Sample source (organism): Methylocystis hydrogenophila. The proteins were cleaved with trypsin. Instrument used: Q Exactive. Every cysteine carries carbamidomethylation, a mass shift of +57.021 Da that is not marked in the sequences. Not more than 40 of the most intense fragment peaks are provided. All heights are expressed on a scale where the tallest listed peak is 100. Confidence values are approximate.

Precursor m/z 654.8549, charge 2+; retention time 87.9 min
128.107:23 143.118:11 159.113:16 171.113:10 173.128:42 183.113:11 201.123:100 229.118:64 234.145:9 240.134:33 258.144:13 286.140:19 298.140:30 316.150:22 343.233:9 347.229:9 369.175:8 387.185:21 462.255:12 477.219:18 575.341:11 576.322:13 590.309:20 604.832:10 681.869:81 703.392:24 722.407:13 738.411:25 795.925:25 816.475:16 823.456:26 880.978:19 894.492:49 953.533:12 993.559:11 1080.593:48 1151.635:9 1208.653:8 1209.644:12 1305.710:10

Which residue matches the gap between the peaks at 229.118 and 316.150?
The match is serine (S): gap 87.032, residue mass 87.032.

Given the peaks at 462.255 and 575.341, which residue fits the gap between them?
The gap amounts to 113.086; the matching residue is leucine or isoleucine (L/I) at residue mass 113.084.

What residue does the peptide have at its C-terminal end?
K, that is, lysine.

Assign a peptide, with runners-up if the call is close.
VESVATFLDLSK [firm]

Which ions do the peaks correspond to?
143.118 (internal VA-28), 171.113 (internal VA), 201.123 (a2), 229.118 (b2), 234.145 (y2), 298.140 (b3-18), 316.150 (b3), 347.229 (y3), 387.185 (internal ESVA), 462.255 (y4), 575.341 (y5), 722.407 (y6), 823.456 (y7), 894.492 (y8), 993.559 (y9), 1080.593 (y10), 1209.644 (y11)
Probably co-isolated: VTGLDIGPGPTHIILGNMR, 3+, precursor 654.36. Ions: 258.144 (b3), 590.309 (y5), 703.392 (y6), 816.475 (y7), 953.533 (y8), 1151.635 (y10), 1208.653 (y11), 1305.710 (y12)